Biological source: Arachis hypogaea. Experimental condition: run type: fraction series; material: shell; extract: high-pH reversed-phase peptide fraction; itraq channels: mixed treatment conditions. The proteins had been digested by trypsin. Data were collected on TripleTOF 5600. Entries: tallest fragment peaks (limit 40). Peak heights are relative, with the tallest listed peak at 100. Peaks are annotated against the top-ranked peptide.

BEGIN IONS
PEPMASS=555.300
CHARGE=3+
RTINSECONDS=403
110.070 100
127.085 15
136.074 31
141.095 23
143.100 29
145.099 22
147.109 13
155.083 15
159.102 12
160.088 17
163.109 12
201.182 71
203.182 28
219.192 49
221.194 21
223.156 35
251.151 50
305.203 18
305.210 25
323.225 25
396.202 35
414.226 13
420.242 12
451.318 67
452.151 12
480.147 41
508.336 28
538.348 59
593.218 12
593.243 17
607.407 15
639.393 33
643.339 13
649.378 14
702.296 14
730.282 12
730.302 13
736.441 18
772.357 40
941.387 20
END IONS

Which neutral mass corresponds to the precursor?
Computed: 1662.878 Da. Method: (m/z − 1.00728) × 3.

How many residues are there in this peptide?
Number of residues: 13.

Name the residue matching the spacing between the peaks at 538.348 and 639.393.
The gap amounts to 101.045; the matching residue is threonine (T) at residue mass 101.048.

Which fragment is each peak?
y1 +K[iTRAQ8plex] = 451.318, y2 +S = 538.348, y3 +T = 639.393, y4 +P = 736.441, b2 +HL = 251.151, b7 = 772.357, b3-H2O = 396.202, a2 = 223.156, imm(H) = 110.070, imm(Y) = 136.074, tag ion = 305.210

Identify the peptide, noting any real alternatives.
  HLYATGEVGPTSK[iTRAQ8plex] (confidence 99%)

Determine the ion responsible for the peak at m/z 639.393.
m/z 639.393, ion y3, the last 3 residues (TSK), charge 1+.

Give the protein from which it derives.
Isochorismatase-like domain-containing protein (Ahy_B09g094918, A0A444XCK0), residues 150 to 162; it is shared, with other genes numbering 1.

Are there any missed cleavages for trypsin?
It has none.

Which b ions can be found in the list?
b2 and b7.